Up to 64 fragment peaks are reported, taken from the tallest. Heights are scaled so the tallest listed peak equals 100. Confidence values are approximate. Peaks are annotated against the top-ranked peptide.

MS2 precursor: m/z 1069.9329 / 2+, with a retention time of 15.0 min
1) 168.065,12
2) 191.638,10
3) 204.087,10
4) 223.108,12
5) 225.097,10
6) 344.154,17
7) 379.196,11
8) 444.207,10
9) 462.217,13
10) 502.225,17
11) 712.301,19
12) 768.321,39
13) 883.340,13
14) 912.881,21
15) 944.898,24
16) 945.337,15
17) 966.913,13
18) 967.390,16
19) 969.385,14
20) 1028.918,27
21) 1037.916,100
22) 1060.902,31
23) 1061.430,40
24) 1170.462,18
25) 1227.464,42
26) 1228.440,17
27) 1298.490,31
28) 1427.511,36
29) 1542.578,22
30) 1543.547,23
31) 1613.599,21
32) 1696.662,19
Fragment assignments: y3+ (344.154), y5+ (502.225), y7+ (768.321), y8+ (883.340), y11+ (1170.462), y12+ (1227.464), y13+ (1298.490), y14+ (1427.511), y15+ (1542.578), y16+ (1613.599), y18++ (944.898), b3+ (379.196), b6+ (712.301), b9+ (969.385), b18++ (966.913), y17-CH4SO+ (1696.662), y18-CH4SO++ (912.881), a2+ (223.108), parent-CH4SO++ (1037.916), parent-H2O++ (1060.902), parent-NH3++ (1061.430), int HS (225.097)
Top hit: SYKM[+15.9949]ADEAGSEADHEGTHST (prob. 0.99)
Elemental formula: C85H127N25O38S
Theoretical neutral mass: 2137.8495 Da
Error: +0.8 ppm
Explained intensity: 79%
Bond coverage: 13 of 19
Taxon: Homo sapiens
Measured neutral mass: 2137.851 Da
Residues whose order the peaks leave open: S1-Y2, S10-A12, H14-E15, G16-T17, S19-T20

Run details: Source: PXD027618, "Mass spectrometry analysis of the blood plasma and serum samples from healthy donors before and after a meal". Organism of origin: Homo sapiens. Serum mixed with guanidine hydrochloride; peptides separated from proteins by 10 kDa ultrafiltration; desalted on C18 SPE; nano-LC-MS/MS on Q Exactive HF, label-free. Sample details: material: blood serum; clinical group: healthy; extract: endogenous peptides (below 10 kDa ultrafiltrate, C18 desalted). These peptides were analyzed without prior protease digestion. The measurements were made on Q Exactive HF.